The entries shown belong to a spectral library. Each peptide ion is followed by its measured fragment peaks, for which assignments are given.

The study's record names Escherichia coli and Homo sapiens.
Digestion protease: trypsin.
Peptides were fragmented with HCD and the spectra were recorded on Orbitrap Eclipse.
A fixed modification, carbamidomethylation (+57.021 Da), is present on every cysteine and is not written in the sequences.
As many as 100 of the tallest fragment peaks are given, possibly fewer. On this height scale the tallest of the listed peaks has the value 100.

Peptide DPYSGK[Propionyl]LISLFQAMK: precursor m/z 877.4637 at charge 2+
110.071	6	?
120.081	17	imm F
129.102	12	y1-H2O
136.075	31	imm Y
140.107	62	?
141.102	5	?
147.112	9	y1
157.133	8	?
159.091	7	?
171.112	5	?
175.119	12	?
181.551	22	?
183.113	5	?
185.092	12	a2
187.144	5	?
200.103	5	?
200.139	8	?
201.123	7	?
213.087	18	b2
215.139	6	?
225.123	6	?
227.102	11	?
228.134	11	?
233.128	5	?
242.150	39	?
243.109	5	?
256.130	5	?
256.166	6	?
278.153	6	y2
296.196	5	?
297.155	5	?
311.171	5	internal-SGK[Propionyl]-H2O
327.203	5	?
329.182	9	internal-SGK[Propionyl]
339.166	8	?
341.218	38	?
349.190	7	y3
355.233	8	internal-GK[Propionyl]L
356.193	11	?
358.140	6	b3-H2O
370.209	5	?
376.151	15	b3
424.255	6	?
440.288	8	?
442.266	5	internal-SGK[Propionyl]L
452.251	6	?
454.302	6	?
455.213	6	?
463.183	7	b4
467.225	13	?
469.277	9	?
477.248	8	y4
484.251	5	?
485.236	7	?
537.230	7	?
552.315	5	?
573.300	10	?
580.309	16	?
597.336	16	?
624.318	13	y5
640.329	5	?
667.412	5	?
682.336	8	?
693.393	8	?
704.325	11	b6
710.420	10	?
717.874	47	?
737.401	7	y6
740.395	8	?
774.417	21	?
793.418	5	?
795.422	10	?
811.434	10	y14-NH3^2
817.409	12	b7
824.436	33	y7
846.450	5	?
910.500	10	?
930.488	7	b8
933.516	8	?
937.518	26	y8
944.521	17	?
980.534	29	?
984.548	7	?
994.054	9	?
1009.515	7	?
1022.052	5	?
1029.575	11	?
1050.601	23	y9
1078.597	6	?
1095.560	13	?
1151.632	6	?
1192.667	7	?
1208.644	8	?
1234.724	7	y10
1291.742	21	y11
1337.689	5	?
1378.774	25	y12
1434.740	100	?
1547.821	15	?
1646.896	5	?
Estimated confidence: 90%

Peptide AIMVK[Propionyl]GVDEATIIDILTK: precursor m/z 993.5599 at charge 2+
110.071	9	?
120.080	20	?
129.102	15	y1-H2O
136.075	11	?
140.107	73	?
147.112	9	y1
157.133	29	a2
169.133	6	?
173.092	6	?
175.119	20	?
181.546	29	?
183.149	7	?
185.128	49	b2
187.144	8	?
197.128	11	?
199.180	22	?
201.123	8	?
203.121	17	?
215.139	10	?
217.135	6	?
226.119	9	?
227.175	11	?
229.118	9	?
242.150	23	?
245.131	7	?
248.142	7	?
248.160	17	y2
268.165	29	internal-ATI-H2O
271.147	20	?
274.122	8	?
284.197	26	?
286.177	6	internal-ATI
312.191	6	?
313.188	7	?
313.223	6	?
316.169	66	b3
325.186	7	?
339.202	8	?
341.218	19	internal-VK[Propionyl]G
342.202	14	internal-IID
355.234	15	?
361.244	19	y3
369.249	10	?
372.195	7	?
387.243	7	a4
399.151	8	?
415.237	39	b4
417.246	6	?
443.250	7	internal-TIID
456.246	9	internal-K[Propionyl]GVD
472.258	11	internal-MVK[Propionyl]G
474.329	18	y4
486.274	12	?
496.323	7	?
500.292	8	?
512.235	9	?
546.290	8	?
555.241	7	?
589.356	22	y5
597.289	7	?
599.360	12	b5
643.329	7	?
656.382	6	b6
659.376	7	?
668.327	14	?
686.341	10	?
688.350	9	?
702.441	23	y6
786.449	13	y14^2
787.431	13	?
798.468	6	?
815.525	7	y7
852.449	6	?
870.466	7	?
914.450	8	?
915.487	21	?
916.572	15	y8
987.610	15	y9
1025.593	8	?
1028.573	27	?
1066.537	7	?
1098.564	6	?
1115.534	8	?
1116.653	17	y10
1119.580	7	?
1130.519	7	?
1141.660	10	?
1228.685	12	?
1231.678	45	y11
1252.594	9	?
1299.725	10	?
1330.746	19	y12
1369.758	8	y13-H2O
1373.686	9	?
1374.691	32	?
1375.692	35	?
1387.767	100	y13
1571.889	42	y14
1575.816	11	?
1670.956	11	y15
Estimated confidence: 90%

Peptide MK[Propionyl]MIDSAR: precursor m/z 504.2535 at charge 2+
84.044	34	?
84.081	43	?
86.096	43	imm L/I
87.055	4	?
101.071	11	?
102.055	32	?
104.053	33	imm M
110.071	4	?
120.081	10	?
129.066	5	?
129.102	30	?
130.050	5	?
130.086	8	?
131.082	5	?
136.076	12	?
140.107	68	?
141.066	3	?
141.102	5	?
143.118	5	?
147.113	17	?
149.074	4	?
155.082	6	?
158.093	4	y1-NH3
159.077	8	?
159.092	4	?
169.061	5	?
169.097	16	?
173.092	9	?
175.119	13	y1
183.076	8	?
187.071	3	?
197.129	5	?
197.165	5	?
200.140	4	?
201.087	5	?
204.134	10	?
213.124	8	?
215.139	5	?
228.134	3	?
240.098	4	?
240.134	4	?
240.171	9	?
243.134	8	?
244.093	5	?
244.166	13	?
258.109	3	?
258.145	11	?
261.124	3	?
268.166	14	?
272.161	14	?
276.156	14	?
291.167	7	?
297.120	24	?
299.142	5	b2-NH3
315.130	5	?
316.169	40	b2
332.687	5	?
333.188	29	y3
341.255	9	?
351.203	12	?
365.182	3	?
369.141	4	?
369.214	3	?
374.206	5	?
375.224	12	?
382.209	5	?
387.151	4	?
391.233	3	?
397.209	12	?
404.251	4	?
410.204	5	?
423.231	13	?
431.227	4	?
436.219	3	?
438.235	11	?
446.261	8	?
447.210	8	b3
448.215	20	y4
470.298	6	?
500.235	5	?
509.272	16	?
543.314	65	?
561.299	36	y5
570.325	11	?
580.309	25	?
599.340	9	?
616.367	14	?
654.345	12	?
664.367	15	?
672.356	11	?
692.339	100	y6
709.388	4	?
710.377	5	?
716.372	5	?
727.398	24	?
785.440	8	?
807.436	5	?
823.454	4	?
840.482	10	?
876.460	17	y7
Estimated confidence: 90%